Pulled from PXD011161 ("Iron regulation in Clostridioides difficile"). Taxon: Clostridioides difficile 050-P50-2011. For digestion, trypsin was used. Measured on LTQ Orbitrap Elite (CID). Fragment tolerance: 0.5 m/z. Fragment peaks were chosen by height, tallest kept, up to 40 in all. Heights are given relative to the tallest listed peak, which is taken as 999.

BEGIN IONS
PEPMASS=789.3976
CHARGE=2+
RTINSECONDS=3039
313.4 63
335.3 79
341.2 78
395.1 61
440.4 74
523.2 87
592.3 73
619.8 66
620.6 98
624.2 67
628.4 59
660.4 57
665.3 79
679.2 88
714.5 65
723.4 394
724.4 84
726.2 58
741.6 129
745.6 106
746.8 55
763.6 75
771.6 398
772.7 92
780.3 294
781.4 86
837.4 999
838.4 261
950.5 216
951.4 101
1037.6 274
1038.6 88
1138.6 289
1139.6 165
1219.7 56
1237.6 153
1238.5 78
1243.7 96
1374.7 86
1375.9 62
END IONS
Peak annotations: 335.3 [y_3 +MGK] | 665.3 [y_6 +NSE] | 780.3 [y_7 +D] | 837.4 [y_8 +G] | 950.5 [y_9 +I] | 1037.6 [y_10 +S] | 1138.6 [y_11 +T] | 1237.6 [y_12 +V] | 341.2 [b_4] | 440.4 [b_5 +V] | 628.4 [b_7 +TS] | 741.6 [b_8 +I] | 1243.7 [b_13] | 1374.7 [b_14 +M] | 1219.7 [y_12-H2O] | 523.2 [b_6-H2O] | 723.4 [b_8-H2O] | 313.4 [a_4] | 724.4 [b_8-H2O 13C] | 781.4 [y_7 13C] | 838.4 [y_8 13C] | 951.4 [y_9 13C] | 1038.6 [y_10 13C] | 1139.6 [y_11 13C] | 1238.5 [y_12 13C] | 1375.9 [b_14 13C]
Best candidate: GALVVTSIGDNSEMGK
Confidence: 0.99
Other possibilities: -
Error: +2.5 ppm | Share of listed intensity explained: 77% | Bond coverage: 9 of 15 | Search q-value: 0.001 | Observed mass: 1576.781 Da | Residues whose order the peaks leave open: G1-V4, N11-E13, G15-K16